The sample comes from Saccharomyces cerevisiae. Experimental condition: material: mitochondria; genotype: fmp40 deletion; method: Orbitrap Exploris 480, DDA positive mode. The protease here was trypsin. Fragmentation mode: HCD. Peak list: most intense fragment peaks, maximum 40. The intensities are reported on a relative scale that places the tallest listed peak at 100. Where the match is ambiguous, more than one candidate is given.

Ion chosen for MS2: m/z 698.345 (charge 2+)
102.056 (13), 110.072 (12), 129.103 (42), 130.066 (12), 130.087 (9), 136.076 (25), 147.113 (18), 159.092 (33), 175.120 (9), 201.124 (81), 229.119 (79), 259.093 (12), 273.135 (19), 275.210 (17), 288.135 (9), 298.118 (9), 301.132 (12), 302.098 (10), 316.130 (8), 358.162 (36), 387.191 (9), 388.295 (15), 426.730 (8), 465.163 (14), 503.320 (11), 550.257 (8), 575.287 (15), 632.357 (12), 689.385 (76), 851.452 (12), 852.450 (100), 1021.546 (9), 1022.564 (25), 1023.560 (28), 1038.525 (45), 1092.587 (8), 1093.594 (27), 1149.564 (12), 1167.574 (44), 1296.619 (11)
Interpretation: VEEWYGEDLKK [99%]
Modifications: none | Chemical formula: C64H94N14O21 | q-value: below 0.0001 | Protein match: D-arabinono-1,4-lactone oxidase (ALO1, P54783) | Position in protein: 482-492 | Taxon: Saccharomyces cerevisiae | Residues the ladder does not order: G6-E7
Fragment assignments: immonium E = 102.056; y1-H2O = 129.103; y1-NH3 = 130.087; immonium Y = 136.076; y1 = 147.113; immonium W = 159.092; a2 = 201.124; b2 = 229.119; internal-EE = 259.093; y2 = 275.210; internal-EW-CO = 288.135; internal-EW-H2O = 298.118; internal-GED = 302.098; internal-EW = 316.130; b3 = 358.162; y3 = 388.295; y7++ = 426.730; internal-YGED = 465.163; y4 = 503.320; y9-H2O++ = 575.287; y6 = 689.385; y7 = 852.450; y8 = 1038.525; y9-H2O = 1149.564; y9 = 1167.574; y10 = 1296.619